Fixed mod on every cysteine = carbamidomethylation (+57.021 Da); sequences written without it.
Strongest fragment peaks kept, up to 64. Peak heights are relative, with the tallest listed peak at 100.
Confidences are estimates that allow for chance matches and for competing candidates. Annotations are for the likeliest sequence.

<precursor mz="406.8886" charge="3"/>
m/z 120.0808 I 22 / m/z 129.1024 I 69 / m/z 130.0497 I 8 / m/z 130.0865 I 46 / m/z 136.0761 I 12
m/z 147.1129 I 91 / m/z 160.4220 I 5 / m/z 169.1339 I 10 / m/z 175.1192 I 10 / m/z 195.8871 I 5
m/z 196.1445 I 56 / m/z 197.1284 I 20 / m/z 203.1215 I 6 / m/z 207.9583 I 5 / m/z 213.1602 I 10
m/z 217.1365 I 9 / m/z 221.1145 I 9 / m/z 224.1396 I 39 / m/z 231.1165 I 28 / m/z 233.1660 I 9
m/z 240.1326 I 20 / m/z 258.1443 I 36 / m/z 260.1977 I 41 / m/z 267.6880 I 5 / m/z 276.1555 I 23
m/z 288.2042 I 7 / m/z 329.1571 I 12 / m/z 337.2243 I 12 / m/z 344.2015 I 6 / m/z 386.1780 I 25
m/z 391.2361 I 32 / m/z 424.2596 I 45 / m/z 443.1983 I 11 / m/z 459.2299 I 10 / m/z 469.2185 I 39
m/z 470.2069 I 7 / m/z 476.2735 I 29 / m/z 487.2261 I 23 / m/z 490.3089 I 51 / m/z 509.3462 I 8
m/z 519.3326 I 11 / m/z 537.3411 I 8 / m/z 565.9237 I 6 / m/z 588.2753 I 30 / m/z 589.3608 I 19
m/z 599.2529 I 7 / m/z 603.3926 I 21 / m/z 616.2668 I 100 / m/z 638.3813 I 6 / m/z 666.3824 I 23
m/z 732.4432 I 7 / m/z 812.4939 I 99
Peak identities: 616.2668 b6; 147.1129 y1; 129.1024 y1-H2O; 490.3089 y4; 130.0865 y1-NH3; 260.1977 y2; 469.2185 b5-H2O; 391.2361 y3; 588.2753 a6; 231.1165 int. VM; 386.1780 b4; 487.2261 b5; 603.3926 y5; 329.1571 b3; 213.1602 int. IV; 459.2299 a5; 470.2069 b5-NH3; 599.2529 b6-NH3; 732.4432 y6; 344.2015 int. IVM; 203.1215 int. VM-CO
Best hit: RGDGTEIVMLK
Confidence in the match: firm
Calculated monoisotopic mass: 1217.6438 Da
Precursor error: +0.1 ppm
Cleavages seen: 8 of 10
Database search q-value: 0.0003

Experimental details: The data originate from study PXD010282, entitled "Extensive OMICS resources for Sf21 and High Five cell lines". The study's record names Spodoptera frugiperda and Trichoplusia ni. Recorded for this sample: strain: High Five; material: cells; extract: tryptic peptides, high pH reversed-phase prefractionated; method: MaxQuant Andromeda peak list, HCD FTMS. Peptides were produced with trypsin as the protease. The software merged each recognised isotope cluster into one peak at charge 1.